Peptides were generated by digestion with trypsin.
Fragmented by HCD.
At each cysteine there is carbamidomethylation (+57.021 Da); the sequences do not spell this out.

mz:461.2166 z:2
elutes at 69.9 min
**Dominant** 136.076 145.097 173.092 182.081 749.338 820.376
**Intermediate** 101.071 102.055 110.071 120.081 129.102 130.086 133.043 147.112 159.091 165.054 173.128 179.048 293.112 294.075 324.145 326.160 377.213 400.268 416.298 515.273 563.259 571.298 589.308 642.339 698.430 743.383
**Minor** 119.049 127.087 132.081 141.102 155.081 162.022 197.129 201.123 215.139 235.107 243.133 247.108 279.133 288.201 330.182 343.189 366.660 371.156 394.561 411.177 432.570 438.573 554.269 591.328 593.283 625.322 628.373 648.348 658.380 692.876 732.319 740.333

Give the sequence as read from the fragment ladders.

At charge 2+, a precursor m/z of 461.2166 gives a neutral mass of 920.419 Da.

y ions, from the C-terminus, starting at water plus a proton (19.018):
y1 179.048: +160.030 = C(+57.02)
y2 294.075: +115.027 = D
y4 563.259: +269.184 = maybe L/I + R; order not shown
y5 749.338: +186.079 = W
y6 820.376: +71.038 = A
What remains between the final y ion and the whole peptide (MH+)? 101.05 = T

From the N-terminus, the b series, with one proton (1.007) as its origin:
b2 173.092: +172.085 = maybe A + T; order not shown
b4 515.273: +342.181 = maybe R + W; order not shown
b6 743.383: +228.110 = maybe D + L/I, or E + V, or M + P; order not shown
Last b -> MH+ - H2O (whole peptide): 160.03 = C(+57.02)

Joining the ladders at b 515.273 and y 563.259: 156.10 = R
Joining the ladders at b 515.273 and y 294.075: 113.09 = L/I

So the match is TAWRLDC, and its mass works out to 920.417 Da. Note that the steps do not separate L from I.

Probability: 99%
Assignments: 749.34 [y5] | 145.10 [a2] | 173.09 [b2] | 820.38 [y6] | 179.05 [y1] | 159.09 [imm W] | 563.26 [y4] | 571.30 [WRLD internal] | 743.38 [b6] | 294.08 [y2] | 515.27 [b4] | 133.04 [imm C(cam)] | 343.19 [WR internal] | 366.66 [y5-NH3^2] | 155.08 [b2-H2O] | 732.32 [y5-NH3]